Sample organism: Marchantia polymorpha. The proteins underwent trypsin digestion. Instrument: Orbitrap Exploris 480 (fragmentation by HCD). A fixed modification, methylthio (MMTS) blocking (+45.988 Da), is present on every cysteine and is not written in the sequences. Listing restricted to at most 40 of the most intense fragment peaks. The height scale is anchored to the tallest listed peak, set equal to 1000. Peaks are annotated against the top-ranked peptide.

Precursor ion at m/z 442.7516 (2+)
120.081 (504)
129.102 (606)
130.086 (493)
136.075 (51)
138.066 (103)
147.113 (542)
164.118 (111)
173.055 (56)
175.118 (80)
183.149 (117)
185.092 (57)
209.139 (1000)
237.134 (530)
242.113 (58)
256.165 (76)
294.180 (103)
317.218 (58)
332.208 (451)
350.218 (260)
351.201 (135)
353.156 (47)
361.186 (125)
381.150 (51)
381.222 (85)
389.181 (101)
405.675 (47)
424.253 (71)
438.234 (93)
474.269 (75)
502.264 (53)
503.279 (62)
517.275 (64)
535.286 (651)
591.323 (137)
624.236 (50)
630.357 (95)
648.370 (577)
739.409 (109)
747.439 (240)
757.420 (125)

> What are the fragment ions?
- 147.11: y(1) +K
- 294.18: y(2) +F
- 351.20: y(3) +G
- 438.23: y(4) +S
- 535.29: y(5) +P
- 648.37: y(6) +L
- 747.44: y(7) +V
- 237.13: b(2) +HV
- 350.22: b(3) +L
- 591.32: b(6) +PSG
- 129.10: y(1)-H2O
- 130.09: y(1)-NH3
- 517.28: y(5)-H2O
- 630.36: y(6)-H2O
- 332.21: b(3)-H2O
- 209.14: a(2)
- 185.09: int PS
- 242.11: int PSG
- 389.18: int PSGF
- 120.08: immonium F

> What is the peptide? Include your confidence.
HVLPSGFK 99%

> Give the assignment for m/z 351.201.
The peak at m/z 351.201 is the ion y(3), which here means the last 3 residues (GFK), charge 1+.

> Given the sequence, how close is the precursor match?
Against the calculated m/z of 442.7531, the error is -3.3 ppm.

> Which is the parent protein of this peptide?
Ribosomal protein L32e (AXG93_4875s1540, A0A176WNJ9), residues 66 to 73.